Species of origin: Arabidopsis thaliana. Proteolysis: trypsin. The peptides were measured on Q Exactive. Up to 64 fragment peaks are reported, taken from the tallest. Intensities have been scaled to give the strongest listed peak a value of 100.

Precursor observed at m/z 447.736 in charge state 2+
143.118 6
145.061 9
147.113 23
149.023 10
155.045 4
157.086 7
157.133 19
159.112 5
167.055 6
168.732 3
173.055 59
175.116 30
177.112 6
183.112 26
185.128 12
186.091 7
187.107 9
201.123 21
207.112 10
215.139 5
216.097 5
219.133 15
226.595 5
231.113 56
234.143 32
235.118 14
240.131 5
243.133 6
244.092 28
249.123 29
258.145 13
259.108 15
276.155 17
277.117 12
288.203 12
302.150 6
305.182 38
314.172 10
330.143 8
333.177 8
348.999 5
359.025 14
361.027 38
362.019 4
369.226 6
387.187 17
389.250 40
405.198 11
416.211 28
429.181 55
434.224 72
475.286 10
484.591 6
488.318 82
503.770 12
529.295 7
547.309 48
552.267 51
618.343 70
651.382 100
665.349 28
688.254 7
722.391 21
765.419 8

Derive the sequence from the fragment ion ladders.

The precursor at m/z 447.736 with charge 2+ has a neutral mass of 893.457 Da.

y series, reading in from the C-terminus, initial value water plus a proton (19.018):
y1 147.113: +128.095 = K
y2 234.143: +87.030 = S
y3 305.182: +71.039 = A
y4 434.224: +129.042 = E
y5 547.309: +113.085 = L/I
y6 618.343: +71.034 = A
y7 765.419: +147.076 = F
From: last y ion; to: whole peptide (MH+); difference: 129.05 = E

Peptide: EFALEASK | calculated mass: 893.449 Da. The masses do not tell L from I, so that choice is not read from the ladders.

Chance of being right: 90%
Fragment ions: {"y1": 147.113, "y2": 234.143, "y3": 305.182, "y4": 434.224, "y5": 547.309, "y6": 618.343, "y7": 765.419, "b2": 277.117, "y4-H2O": 416.211, "y5-H2O": 529.295, "b2-H2O": 259.108, "b3-H2O": 330.143, "a2": 249.123, "internal ALE": 314.172}